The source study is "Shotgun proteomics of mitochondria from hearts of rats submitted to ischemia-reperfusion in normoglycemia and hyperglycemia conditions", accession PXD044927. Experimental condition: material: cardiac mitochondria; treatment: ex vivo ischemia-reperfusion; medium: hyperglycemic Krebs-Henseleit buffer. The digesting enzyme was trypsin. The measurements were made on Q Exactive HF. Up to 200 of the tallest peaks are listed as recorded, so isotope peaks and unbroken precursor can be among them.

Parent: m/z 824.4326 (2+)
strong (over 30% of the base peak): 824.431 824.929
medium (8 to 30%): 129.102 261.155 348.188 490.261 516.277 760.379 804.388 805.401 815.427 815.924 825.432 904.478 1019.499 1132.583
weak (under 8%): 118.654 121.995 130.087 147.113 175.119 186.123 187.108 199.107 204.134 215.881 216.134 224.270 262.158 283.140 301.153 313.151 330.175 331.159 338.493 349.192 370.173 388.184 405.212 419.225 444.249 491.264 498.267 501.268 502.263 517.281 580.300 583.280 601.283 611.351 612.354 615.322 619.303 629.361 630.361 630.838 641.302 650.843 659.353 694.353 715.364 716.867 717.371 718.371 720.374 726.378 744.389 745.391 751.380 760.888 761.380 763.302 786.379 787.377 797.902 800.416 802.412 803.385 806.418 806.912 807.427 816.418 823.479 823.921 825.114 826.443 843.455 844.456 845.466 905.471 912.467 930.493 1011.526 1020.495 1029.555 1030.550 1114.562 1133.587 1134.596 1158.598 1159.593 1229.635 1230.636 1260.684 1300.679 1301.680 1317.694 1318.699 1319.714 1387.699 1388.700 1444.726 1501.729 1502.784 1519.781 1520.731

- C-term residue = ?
  The residue is lysine (K).

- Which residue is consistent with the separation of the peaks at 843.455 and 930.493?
  The gap is 87.038, which matches serine (S), residue mass 87.032.

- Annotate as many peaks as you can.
  147.113 (y1), 204.134 (y2), 261.155 (y3), 348.188 (y4), 419.225 (y5), 490.261 (y6), 619.303 (y7), 718.371 (y8), 805.401 (y9), 904.478 (y10), 1019.499 (y11), 1132.583 (y12), 1260.684 (y13), 630.838 (y13²⁺), 1317.694 (y14), 659.353 (y14²⁺), 716.867 (y15²⁺), 760.379 (y16²⁺), 216.134 (b2), 331.159 (b3), 388.184 (b4), 516.277 (b5), 629.361 (b6), 744.389 (b7), 843.455 (b8), 930.493 (b9), 1029.555 (b10), 1158.598 (b11), 1229.635 (b12), 615.322 (b12²⁺), 1300.679 (b13), 650.843 (b13²⁺), 1387.699 (b14), 694.353 (b14²⁺), 1444.726 (b15), 751.380 (b16²⁺), 129.102 (y1-H2O), 130.087 (y1-NH3), 186.123 (y2-H2O), 187.108 (y2-NH3), 330.175 (y4-H2O), 1114.562 (y12-H2O), 199.107 (b2-NH3), 313.151 (b3-H2O), 370.173 (b4-H2O), 498.267 (b5-H2O), 611.351 (b6-H2O), 726.378 (b7-H2O), 912.467 (b9-H2O), 815.427 (parent-H2O²⁺), 824.431 (parent²⁺), 301.153 (int(DGK)), 262.158 (y3+i), 349.192 (y4+i), 491.264 (y6+i), 517.281 (b5+i), 612.354 (b6-H2O+i), 630.361 (b6+i), 717.371 (y15²⁺+i), 745.391 (b7+i), 815.924 (parent-H2O²⁺+i), 816.418 (parent-H2O²⁺+2i), 824.929 (parent²⁺+i), 825.432 (parent²⁺+2i), 844.456 (b8+i), 845.466 (b8+2i), 1020.495 (y11+i), 1030.550 (b10+i), 1133.587 (y12+i), 1134.596 (y12+2i), 1159.593 (b11+i), 1230.636 (b12+i), 1301.680 (b13+i), 1318.699 (y14+i), 1388.700 (b14+i)

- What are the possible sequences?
  KSDGKIDVSVEAASGGK (confidence 0.99)

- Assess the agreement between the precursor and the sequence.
  From the calculated m/z, 824.4310, an error of +1.9 ppm follows.

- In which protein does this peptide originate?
  Dihydrolipoyl dehydrogenase, mitochondrial (Dld, Q6P6R2), residues 284 to 300.

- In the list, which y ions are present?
  y1, y2, y3, y4, y5, y6, y7, y8, y9, y10, y11, y12, y13, y14, y15 and y16.